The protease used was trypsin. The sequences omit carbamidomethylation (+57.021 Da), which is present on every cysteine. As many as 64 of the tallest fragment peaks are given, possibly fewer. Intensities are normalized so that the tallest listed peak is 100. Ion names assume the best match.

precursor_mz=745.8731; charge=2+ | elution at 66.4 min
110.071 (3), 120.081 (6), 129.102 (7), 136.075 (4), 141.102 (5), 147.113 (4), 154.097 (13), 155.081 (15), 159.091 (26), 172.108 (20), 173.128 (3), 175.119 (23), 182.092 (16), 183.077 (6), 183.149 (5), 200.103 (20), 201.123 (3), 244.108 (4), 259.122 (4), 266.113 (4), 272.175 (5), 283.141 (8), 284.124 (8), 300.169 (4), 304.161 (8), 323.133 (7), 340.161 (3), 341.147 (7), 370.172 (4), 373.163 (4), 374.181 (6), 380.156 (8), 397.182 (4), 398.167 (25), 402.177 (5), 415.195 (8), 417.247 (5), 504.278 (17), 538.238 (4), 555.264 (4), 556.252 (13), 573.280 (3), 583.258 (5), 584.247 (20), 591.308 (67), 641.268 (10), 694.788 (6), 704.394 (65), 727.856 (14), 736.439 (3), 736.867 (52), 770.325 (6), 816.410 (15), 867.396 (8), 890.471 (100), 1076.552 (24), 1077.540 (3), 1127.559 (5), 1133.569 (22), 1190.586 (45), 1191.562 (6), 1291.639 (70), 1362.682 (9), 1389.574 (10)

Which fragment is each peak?
ion	m/z
y1 +R	175.119
y2 +E	304.161
y3 +I	417.247
y4 +S	504.278
y5 +S	591.308
y6 +L	704.394
y7 +W	890.471
y8 +W	1076.552
y9 +G	1133.569
y10 +G	1190.586
y11 +T	1291.639
y12 +A	1362.682
b2 +QA	200.103
b5 +TGG	415.195
b2-H2O	182.092
b2-NH3	183.077
b3-H2O	283.141
b3-NH3	284.124
b4-H2O	340.161
b4-NH3	341.147
b5-H2O	397.182
b5-NH3	398.167
b6-H2O	583.258
b6-NH3	584.247
b7-NH3	770.325
a2	172.108
parent-H2O++	736.867
int. LS-CO	173.128
int. LS	201.123
int. GW	244.108
int. WL-CO	272.175
int. WL	300.169
int. WW	373.163
int. TGGW	402.177
int. WWLS	573.280
W immonium	159.091

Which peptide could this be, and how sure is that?
QATGGWWLSSIER [0.99]

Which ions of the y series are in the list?
y1, y2, y3, y4, y5, y6, y7, y8, y9, y10, y11 and y12.

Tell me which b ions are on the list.
b2 and b5.

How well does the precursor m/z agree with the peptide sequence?
The expected m/z is 745.8730, making the error +0.2 ppm.